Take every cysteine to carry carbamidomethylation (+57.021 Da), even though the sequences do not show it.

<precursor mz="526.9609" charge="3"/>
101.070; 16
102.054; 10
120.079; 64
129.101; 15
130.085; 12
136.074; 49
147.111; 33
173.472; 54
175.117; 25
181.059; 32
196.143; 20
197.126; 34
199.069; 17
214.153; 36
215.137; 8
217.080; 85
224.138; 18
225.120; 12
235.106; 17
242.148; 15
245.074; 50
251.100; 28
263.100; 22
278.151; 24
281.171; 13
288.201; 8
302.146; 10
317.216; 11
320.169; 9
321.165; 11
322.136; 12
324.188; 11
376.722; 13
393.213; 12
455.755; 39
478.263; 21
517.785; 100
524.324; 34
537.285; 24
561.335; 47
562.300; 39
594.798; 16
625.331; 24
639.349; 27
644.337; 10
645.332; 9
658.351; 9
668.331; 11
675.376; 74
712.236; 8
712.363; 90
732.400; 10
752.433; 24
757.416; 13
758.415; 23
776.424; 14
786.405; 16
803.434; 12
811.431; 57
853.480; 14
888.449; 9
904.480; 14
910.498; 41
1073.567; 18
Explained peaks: 147.11 is y1, 317.22 is y3, 561.34 is y5, 281.17 is y5^2, 803.43 is y7, 320.17 is b2, 675.38 is b5, 776.42 is b6, 904.48 is b7, 129.10 is y1-H2O, 130.09 is y1-NH3, 786.41 is y7-NH3, 658.35 is b5-NH3, 758.42 is b6-H2O, 302.15 is internal PFG, 101.07 is immonium Q, 102.05 is immonium E, 120.08 is immonium F, 136.07 is immonium Y
Best hit: YRLELTQNPFGLK (prob. 99%)
Chemical formula: C73H115N19O20
Error: +2.7 ppm
Matched intensity: 27%
Bond coverage: 7 of 12
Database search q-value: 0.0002
Measured neutral mass: 1577.861 Da
Residues the ladder does not order: Y1-R2, L3-L5, P9-F10, G11-L12
Probable co-eluting peptide: DEFDYGTLDHVIR/3 at m/z 527.25, with 175.12 is y1, 245.07 is b2, 288.20 is y2, 524.32 is y4, 639.35 is y5, 752.43 is y6, 853.48 is y7, 910.50 is y8, 1073.57 is y9

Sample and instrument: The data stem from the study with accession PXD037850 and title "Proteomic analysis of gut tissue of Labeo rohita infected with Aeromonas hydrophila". The sample under study is from Labeo rohita. Sample details: material: intestine tissue; treatment: vehicle (PBS injection); time: 48 hours post infection. Cleavage enzyme: trypsin. Measured on Orbitrap Fusion (HCD).